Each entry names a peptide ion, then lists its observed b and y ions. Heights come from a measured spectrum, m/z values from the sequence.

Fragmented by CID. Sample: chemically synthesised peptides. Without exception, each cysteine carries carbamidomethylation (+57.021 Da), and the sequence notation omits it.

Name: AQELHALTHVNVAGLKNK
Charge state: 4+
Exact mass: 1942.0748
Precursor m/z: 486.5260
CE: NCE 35
# m/z, Intensity, ion
147.113, 5, y1
168.116, 1, y4(3+)
187.124, 7, y5(3+)
195.129, 4, y3(2+)
200.103, 79, b2
210.803, 5, y6(3+)
251.671, 6, y4(2+)
261.156, 25, y2
280.182, 24, y5(2+)
290.148, 8, b5(2+)
314.863, 5, y9(3+)
315.700, 13, y6(2+)
329.146, 33, b3
334.510, 4, b9(3+)
360.549, 36, y10(3+)
365.235, 10, y7(2+)
367.533, 8, b10(3+)
382.208, 12, b7(2+)
389.251, 15, y3
394.231, 54, y11(3+)
405.547, 54, b11(3+)
422.256, 40, y8(2+)
438.570, 22, b12(3+)
442.230, 45, b4
455.605, 51, y13(3+)
462.249, 39, b13(3+)
471.790, 99, y9(2+)
481.256, 2, b14(3+)
501.262, 246, b9(2+)
501.291, 246, y14(3+)
518.951, 7, b15(3+)
538.986, 246, y15(3+)
540.320, 49, y10(2+)
550.796, 29, b10(2+)
559.356, 141, y5
561.649, 38, b16(3+)
579.289, 21, b5
582.000, 999, y16(3+)
590.844, 72, y11(2+)
599.664, 59, b17(3+)
607.817, 92, b11(2+)
624.687, 103, y17(3+)
630.393, 101, y6
647.385, 78, y12(2+)
650.326, 14, b6
657.352, 133, b12(2+)
682.904, 110, y13(2+)
692.870, 13, b13(2+)
721.381, 32, b14(2+)
729.462, 22, y7
751.434, 32, y14(2+)
763.410, 9, b7
777.923, 15, b15(2+)
807.976, 4, y15(2+)
841.970, 12, b16(2+)
843.505, 38, y8
864.457, 10, b8
872.497, 2, y16(2+)
942.573, 7, y9
1001.516, 1, b9
1079.632, 1, y10
1100.585, 1, b10
1293.764, 1, y12
1384.733, 1, b13
//

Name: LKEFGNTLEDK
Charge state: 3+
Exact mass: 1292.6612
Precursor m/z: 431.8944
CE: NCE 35
# m/z, Intensity, ion
147.113, 139, y1
186.118, 20, b3(2+)
242.186, 194, b2
252.637, 80, y4(2+)
262.140, 257, y2
288.163, 46, b5(2+)
303.161, 210, y5(2+)
345.184, 225, b6(2+)
360.182, 105, y6(2+)
371.229, 93, b3
388.693, 58, y7(2+)
391.182, 999, y3
395.708, 548, b7(2+)
452.250, 170, b8(2+)
462.227, 68, y8(2+)
504.266, 863, y4
516.772, 145, b9(2+)
518.297, 303, b4
526.748, 101, y9(2+)
574.285, 162, b10(2+)
575.319, 123, b5
590.796, 301, y10(2+)
605.314, 266, y5
689.362, 160, b6
719.357, 24, y6
776.378, 40, y7
790.409, 132, b7
903.493, 8, b8
923.447, 1, y8
//

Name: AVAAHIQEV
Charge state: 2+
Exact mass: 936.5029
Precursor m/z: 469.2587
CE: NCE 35
# m/z, Intensity, ion
171.113, 228, b2
242.150, 51, b3
247.129, 223, y2
282.169, 7, b6(2+)
313.169, 16, y5(2+)
313.187, 16, b4
346.198, 32, b7(2+)
348.687, 1, y6(2+)
375.187, 87, y3
384.206, 58, y7(2+)
410.719, 999, b8(2+)
433.740, 22, y8(2+)
450.246, 78, b5
488.271, 30, y4
563.330, 98, b6
625.330, 34, y5
691.389, 841, b7
696.367, 77, y6
767.405, 793, y7
820.431, 638, b8
866.473, 3, y8
//

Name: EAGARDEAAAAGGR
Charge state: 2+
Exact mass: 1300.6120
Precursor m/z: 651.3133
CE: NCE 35
# m/z, Intensity, ion
201.087, 3, b2
232.140, 5, y2
258.108, 4, b3
287.159, 1, y7(2+)
289.162, 33, y3
329.146, 3, b4
360.199, 56, y4
365.162, 2, b7(2+)
409.194, 2, y9(2+)
431.236, 84, y5
436.199, 10, b9(2+)
471.717, 21, b10(2+)
485.247, 58, b5
487.244, 16, y10(2+)
502.273, 83, y6
507.236, 4, b11(2+)
522.763, 23, y11(2+)
535.747, 2, b12(2+)
551.273, 67, y12(2+)
564.257, 1, b13(2+)
573.310, 246, y7
586.792, 999, y13(2+)
600.274, 171, b6
702.353, 253, y8
729.316, 112, b7
800.353, 52, b8
817.380, 192, y9
871.390, 50, b9
942.428, 77, b10
973.481, 1, y10
1013.465, 87, b11
1044.518, 1, y11
1070.486, 30, b12
1127.508, 70, b13
1172.577, 1, y13
//

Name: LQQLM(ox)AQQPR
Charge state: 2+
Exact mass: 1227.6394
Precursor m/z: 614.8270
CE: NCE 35
# m/z, Intensity, ion
175.119, 19, y1
242.150, 306, b2
272.172, 907, y2
300.167, 23, y5(2+)
370.208, 260, b3
400.230, 708, y3
430.226, 19, y7(2+)
483.293, 229, b4
494.256, 490, y8(2+)
528.289, 307, y4
558.285, 142, y9(2+)
599.326, 526, y5
630.328, 183, b5
701.365, 180, b6
746.361, 601, y6
829.424, 411, b7
859.445, 578, y7
957.482, 894, b8
987.504, 999, y8
1054.535, 19, b9
1115.563, 3, y9
//

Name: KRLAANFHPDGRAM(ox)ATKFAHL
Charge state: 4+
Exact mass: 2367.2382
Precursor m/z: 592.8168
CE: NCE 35
# m/z, Intensity, ion
180.792, 3, b5(3+)
218.806, 5, b6(3+)
235.166, 7, b4(2+)
239.475, 2, y6(3+)
244.137, 5, y4(2+)
263.154, 3, y7(3+)
267.829, 10, b7(3+)
269.161, 36, y2
285.203, 21, b2
308.184, 2, y5(2+)
312.165, 2, y8(3+)
313.515, 4, b8(3+)
335.844, 4, y9(3+)
340.198, 13, y3
345.866, 3, b9(3+)
384.209, 9, b10(3+)
394.227, 15, y7(2+)
398.287, 7, b3
401.240, 14, b7(2+)
403.216, 4, b11(3+)
445.228, 8, y12(3+)
455.250, 10, b12(3+)
467.744, 14, y8(2+)
469.770, 829, b8(2+)
477.578, 108, y13(3+)
478.929, 14, b13(3+)
487.266, 25, y4
518.296, 32, b9(2+)
523.265, 72, y14(3+)
540.362, 39, b5
551.619, 46, b15(3+)
575.809, 151, b10(2+)
581.313, 128, y10(2+)
604.320, 8, b11(2+)
609.824, 226, y11(2+)
610.302, 226, y16(3+)
615.361, 9, y5
633.981, 10, y17(3+)
654.405, 48, b6
667.338, 45, y12(2+)
695.355, 60, y19(3+)
700.702, 137, b19(3+)
715.864, 999, y13(2+)
716.409, 999, y6
746.388, 62, b20(3+)
747.388, 133, y20(3+)
784.394, 62, y14(2+)
787.446, 52, y7
791.407, 29, b14(2+)
801.473, 115, b7
877.449, 5, b16(2+)
934.482, 4, y8
938.532, 41, b8
941.497, 11, b17(2+)
950.468, 8, y17(2+)
1005.519, 5, y9
1035.585, 1, b9
1042.528, 1, y19(2+)
1050.550, 1, b19(2+)
1150.612, 3, b10
1207.633, 1, b11
1333.668, 1, y12
1430.721, 1, y13
//

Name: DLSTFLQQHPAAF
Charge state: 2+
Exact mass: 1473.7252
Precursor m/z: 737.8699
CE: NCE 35
# m/z, Intensity, ion
229.118, 46, b2
237.123, 30, y2
308.160, 7, y3
316.150, 49, b3
335.669, 3, y6(2+)
405.213, 303, y4
417.198, 27, b4
456.240, 12, y8(2+)
529.775, 85, y9(2+)
535.767, 10, b9(2+)
542.272, 306, y5
564.266, 182, b5
580.298, 102, y10(2+)
584.293, 7, b10(2+)
619.812, 94, b11(2+)
623.814, 714, y11(2+)
655.330, 999, b12(2+)
670.331, 314, y6
677.350, 452, b6
680.356, 33, y12(2+)
798.389, 726, y7
805.409, 176, b7
911.473, 702, y8
933.468, 217, b8
1058.542, 343, y9
1070.526, 467, b9
1159.589, 161, y10
1167.579, 5, b10
1238.616, 79, b11
1246.621, 96, y11
1309.654, 20, b12
1359.706, 1, y12
//

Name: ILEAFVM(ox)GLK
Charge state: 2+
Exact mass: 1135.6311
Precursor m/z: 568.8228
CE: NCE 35
# m/z, Intensity, ion
227.175, 232, b2
260.197, 6, y2
282.165, 3, y5(2+)
317.218, 77, y3
355.699, 13, y6(2+)
356.218, 102, b3
391.217, 2, y7(2+)
427.255, 113, b4
455.739, 76, y8(2+)
464.254, 89, y4
512.281, 80, y9(2+)
563.322, 85, y5
574.324, 4, b5
673.392, 43, b6
710.391, 276, y6
781.428, 365, y7
820.427, 77, b7
877.449, 18, b8
910.470, 999, y8
990.533, 190, b9
1023.554, 43, y9
//

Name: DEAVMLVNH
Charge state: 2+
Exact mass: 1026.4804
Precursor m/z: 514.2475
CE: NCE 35
# m/z, Intensity, ion
156.077, 264, y1
245.077, 309, b2
270.120, 121, y2
307.160, 9, y5(2+)
316.114, 399, b3
369.188, 250, y3
392.213, 65, y7(2+)
415.182, 619, b4
482.272, 390, y4
546.223, 137, b5
613.313, 999, y5
659.307, 175, b6
712.381, 292, y6
758.375, 131, b7
783.418, 365, y7
872.418, 198, b8
912.461, 14, y8
//

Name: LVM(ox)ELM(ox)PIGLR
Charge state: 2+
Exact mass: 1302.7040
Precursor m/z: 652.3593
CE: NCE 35
# m/z, Intensity, ion
213.160, 19, b2
278.184, 3, y5(2+)
288.203, 19, y2
345.224, 273, y3
360.195, 91, b3
408.244, 7, y7(2+)
458.309, 15, y4
489.238, 90, b4
546.283, 999, y9(2+)
555.361, 775, y5
595.817, 79, y10(2+)
602.322, 215, b5
702.397, 464, y6
749.357, 478, b6
815.481, 177, y7
846.410, 9, b7
944.523, 219, y8
959.494, 237, b8
1016.516, 25, b9
1091.559, 150, y9
1129.600, 93, b10
1190.627, 1, y10
//

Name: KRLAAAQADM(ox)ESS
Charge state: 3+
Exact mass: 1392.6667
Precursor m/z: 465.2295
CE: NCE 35
# m/z, Intensity, ion
143.105, 1, b2(2+)
193.082, 30, y2
235.166, 3, b4(2+)
270.684, 3, b5(2+)
285.203, 3, b2
306.203, 14, b6(2+)
322.124, 5, y3
370.232, 27, b7(2+)
398.287, 6, b3
405.751, 35, b8(2+)
463.264, 1, b9(2+)
469.160, 5, y4
469.325, 5, b4
536.782, 91, b10(2+)
540.362, 17, b5
584.187, 31, y5
601.303, 491, b11(2+)
611.399, 19, b6
633.293, 16, y12(2+)
644.819, 999, b12(2+)
655.224, 7, y6
739.457, 2, b7
783.283, 1, y7
810.494, 1, b8
854.320, 1, y8
925.357, 1, y9
925.521, 1, b9
//